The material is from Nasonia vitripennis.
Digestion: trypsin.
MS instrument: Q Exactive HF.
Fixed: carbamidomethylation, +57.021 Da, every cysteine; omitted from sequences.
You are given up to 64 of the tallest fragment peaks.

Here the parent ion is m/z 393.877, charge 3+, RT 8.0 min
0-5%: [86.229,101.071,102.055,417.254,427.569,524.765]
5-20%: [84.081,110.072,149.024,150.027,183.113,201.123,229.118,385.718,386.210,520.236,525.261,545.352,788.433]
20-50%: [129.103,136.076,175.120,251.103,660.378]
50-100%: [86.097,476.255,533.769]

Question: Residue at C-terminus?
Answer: Arginine, written R.

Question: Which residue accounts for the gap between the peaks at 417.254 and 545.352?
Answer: A residue mass of 128.095, that of lysine (K), matches the observed gap of 128.098.

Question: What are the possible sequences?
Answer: LDYQDKNKR - very high, 99%

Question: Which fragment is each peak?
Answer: immonium K-NH3 84.081; immonium L/I 86.097; immonium Q 101.071; immonium Y 136.076; y1 175.120; a2 201.123; b2 229.118; y6-H2O^2 385.718; y6-NH3^2 386.210; y3 417.254; y7^2 476.255; b4 520.236; y8-H2O^2 524.765; y8-NH3^2 525.261; y8^2 533.769; y4 545.352; y5 660.378; y6 788.433

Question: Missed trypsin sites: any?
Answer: missed=2; after K6 and K8.

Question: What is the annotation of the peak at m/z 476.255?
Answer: It is y7^2 at m/z 476.255: the last 7 residues (YQDKNKR), charge 2+.

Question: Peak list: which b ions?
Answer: b2 and b4.

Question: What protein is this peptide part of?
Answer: Alpha-mannosidase (A0A7M7GHV9), residues 207 to 215 (shared; other genes: 1).